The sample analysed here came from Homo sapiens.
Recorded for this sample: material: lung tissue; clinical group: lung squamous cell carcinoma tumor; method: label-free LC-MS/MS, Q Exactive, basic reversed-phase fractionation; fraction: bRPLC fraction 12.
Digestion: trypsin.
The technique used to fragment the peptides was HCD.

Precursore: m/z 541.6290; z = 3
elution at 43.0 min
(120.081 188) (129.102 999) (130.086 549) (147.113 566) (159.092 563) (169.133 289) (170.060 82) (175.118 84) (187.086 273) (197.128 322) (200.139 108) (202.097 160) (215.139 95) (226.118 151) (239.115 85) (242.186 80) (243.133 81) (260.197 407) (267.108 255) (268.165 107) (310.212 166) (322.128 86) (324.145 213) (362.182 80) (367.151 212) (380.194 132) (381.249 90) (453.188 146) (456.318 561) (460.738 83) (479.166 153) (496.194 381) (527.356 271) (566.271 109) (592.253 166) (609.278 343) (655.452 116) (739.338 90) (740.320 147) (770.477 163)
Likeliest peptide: (+43.01)-WHELMLDKAPVLK [high, 99%]
Modified residues: carbamylation on the N-terminus | Monoisotopic mass: 1621.8650 Da | Share of listed intensity explained: 80% | Backbone bonds with an ion: 10 of 12 | Protein match: Acid ceramidase (ASAH1, Q13510) | Organism: Homo sapiens | Neutral mass: 1621.865 Da | Order not shown by the fragments: W1-H2, P10-V11
What each peak is: 129.102 is y1-H2O, 130.086 is y1-NH3, 147.113 is y1, 159.092 is Imm-W, 169.133 is internal PV-CO, 197.128 is internal PV, 200.139 is internal KA, 202.097 is a1, 215.139 is internal EL-CO, 239.115 is internal HE-CO, 242.186 is y2-H2O, 243.133 is internal EL, 260.197 is y2, 267.108 is internal HE, 268.165 is internal APV, 310.212 is internal PVL, 362.182 is internal HEL-H2O, 367.151 is b2, 380.194 is internal HEL, 381.249 is internal APVL, 456.318 is y4, 496.194 is b3, 527.356 is y5, 609.278 is b4, 655.452 is y6, 740.320 is b5, 770.477 is y7